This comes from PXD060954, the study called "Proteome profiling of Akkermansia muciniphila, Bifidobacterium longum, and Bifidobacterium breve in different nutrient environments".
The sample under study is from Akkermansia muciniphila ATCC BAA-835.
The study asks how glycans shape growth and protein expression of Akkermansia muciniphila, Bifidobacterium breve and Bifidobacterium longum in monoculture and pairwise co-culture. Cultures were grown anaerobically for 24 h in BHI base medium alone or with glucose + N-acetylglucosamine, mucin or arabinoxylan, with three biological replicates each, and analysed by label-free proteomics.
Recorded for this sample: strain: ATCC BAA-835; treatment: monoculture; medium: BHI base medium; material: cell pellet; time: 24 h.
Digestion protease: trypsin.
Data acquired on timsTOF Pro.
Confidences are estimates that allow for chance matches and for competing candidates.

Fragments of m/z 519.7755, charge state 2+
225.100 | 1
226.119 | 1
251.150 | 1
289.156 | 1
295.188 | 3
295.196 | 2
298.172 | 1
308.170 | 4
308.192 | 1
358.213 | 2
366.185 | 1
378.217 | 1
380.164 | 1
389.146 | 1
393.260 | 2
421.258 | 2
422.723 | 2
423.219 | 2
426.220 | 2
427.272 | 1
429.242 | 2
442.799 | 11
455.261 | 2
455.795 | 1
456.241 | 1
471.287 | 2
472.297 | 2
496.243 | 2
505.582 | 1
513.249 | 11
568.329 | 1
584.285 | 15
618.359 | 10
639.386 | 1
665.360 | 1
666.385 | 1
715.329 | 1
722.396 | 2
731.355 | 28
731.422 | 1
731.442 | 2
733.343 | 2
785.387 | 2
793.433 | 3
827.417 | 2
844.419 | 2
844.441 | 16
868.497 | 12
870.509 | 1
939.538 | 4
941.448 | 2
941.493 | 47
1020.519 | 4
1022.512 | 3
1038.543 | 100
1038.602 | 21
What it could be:
  PPLFASHGGR	0.99
Mods: none
Chemical formula: C47H71N15O12
Calculated mass: 1037.5407 Da
Precursor error: -4.1 ppm
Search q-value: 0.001
Observed mass: 1037.536 Da
Ion assignments:
426.220: y4
513.249: y5
584.285: y6
731.355: y7
366.185: y7^2+
844.441: y8
422.723: y8^2+
941.493: y9
308.192: b3
455.261: b4
827.417: y8-NH3
427.272: a4
1038.543: p
358.213: PLF internal